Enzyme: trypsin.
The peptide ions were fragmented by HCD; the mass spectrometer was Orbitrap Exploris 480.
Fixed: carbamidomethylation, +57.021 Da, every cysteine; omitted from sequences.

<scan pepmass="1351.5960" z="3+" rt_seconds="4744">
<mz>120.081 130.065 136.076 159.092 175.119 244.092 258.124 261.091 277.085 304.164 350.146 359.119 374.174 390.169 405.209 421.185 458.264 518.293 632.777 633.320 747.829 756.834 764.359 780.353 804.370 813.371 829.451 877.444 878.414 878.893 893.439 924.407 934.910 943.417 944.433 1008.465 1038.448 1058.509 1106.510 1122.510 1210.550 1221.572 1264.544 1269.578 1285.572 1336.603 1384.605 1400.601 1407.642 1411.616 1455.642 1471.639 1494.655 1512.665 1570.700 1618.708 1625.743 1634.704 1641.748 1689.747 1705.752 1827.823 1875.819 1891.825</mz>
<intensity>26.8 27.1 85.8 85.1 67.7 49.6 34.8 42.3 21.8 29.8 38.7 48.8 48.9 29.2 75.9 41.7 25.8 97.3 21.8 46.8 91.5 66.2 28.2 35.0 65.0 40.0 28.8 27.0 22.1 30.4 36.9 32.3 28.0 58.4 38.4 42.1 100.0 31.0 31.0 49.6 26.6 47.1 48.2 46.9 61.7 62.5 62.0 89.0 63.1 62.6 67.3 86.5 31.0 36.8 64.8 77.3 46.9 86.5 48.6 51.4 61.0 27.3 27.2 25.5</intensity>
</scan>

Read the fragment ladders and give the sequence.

Given a precursor m/z of 1351.5960 and a charge of 3+, the neutral mass equals 4051.766 Da.

y ions, from the C-terminus, starting at water plus a proton (19.018):
y1 175.119: +156.101 = R
y2 304.164: +129.045 = E
y3 405.209: +101.045 = T
y4 518.293: +113.084 = L/I
y5 633.320: +115.027 = D
y6 780.353: +147.033 = M(+15.99)
y7 893.439: +113.086 = L/I
y8 1008.465: +115.026 = D
y9 1122.510: +114.045 = N
y10 1285.572: +163.062 = Y
y11 1400.601: +115.029 = D
y12 1471.639: +71.038 = A
y13 1634.704: +163.065 = Y
y14 1705.752: +71.048 = A
y15 1891.825: +186.073 = W
Remainder from the last y ion to MH+: 2160.95 = an open gap

b ladder, read from the N-terminal end, beginning with a proton (1.007):
b2 244.092: +243.085 = tentatively D + Q, or E + N, or G + W, order unknown
b3 359.119: +115.027 = D
b(n) 924.407: +565.288 = an open gap
b(n) 1038.448: +114.041 = N
b(n) 1264.544: +226.096 = tentatively E + P, order unknown
b(n) 1411.616: +147.072 = F
b(n) 1512.665: +101.049 = T
b(n) 1625.743: +113.078 = L/I

Given the precursor mass, the b ion at 1625.743 and the y ion at 1891.825 break bonds that are 536.21 apart: an open gap

These singly charged ions give only part of the sequence: [243.085]D[565.288]N[226.096]FTL[536.21]WAYADYNDLM[Oxidation]DLTER. Any L could be I.

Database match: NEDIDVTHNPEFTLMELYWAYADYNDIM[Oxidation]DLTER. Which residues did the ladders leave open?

243.085 = NE (calculated 243.086)
565.288 = IDVTH (calculated 565.286)
226.096 = PE (calculated 226.095)
536.21 = MELY (calculated 536.230)
The whole peptide comes to 4051.777 Da, against 4051.766 measured.

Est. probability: 98%
Peaks accounted for:
120.081,immonium F
136.076,immonium Y
159.092,immonium W
175.119,y1
244.092,b2
258.124,internal-WA
261.091,internal-ME
304.164,y2
359.119,b3
374.174,internal-PEF
405.209,y3
421.185,internal-YWA
518.293,y4
632.777,b11^2
633.320,y5
747.829,b13-H2O^2
756.834,b13^2
780.353,y6
804.370,b14-H2O^2
813.371,b14^2
878.893,b15^2
893.439,y7
924.407,b8
934.910,b16-NH3^2
943.417,b16^2
1008.465,y8
1038.448,b9
1058.509,y9-CH4SO
1122.510,y9
1221.572,y10-CH4SO
1264.544,b11
1285.572,y10
1336.603,y11-CH4SO
1384.605,b23^2
1400.601,y11
1407.642,y12-CH4SO
1411.616,b12
1471.639,y12
1494.655,b13-H2O
1512.665,b13
1570.700,y13-CH4SO
1625.743,b14
1634.704,y13
1641.748,y14-CH4SO
1705.752,y14
1827.823,y15-CH4SO
1891.825,y15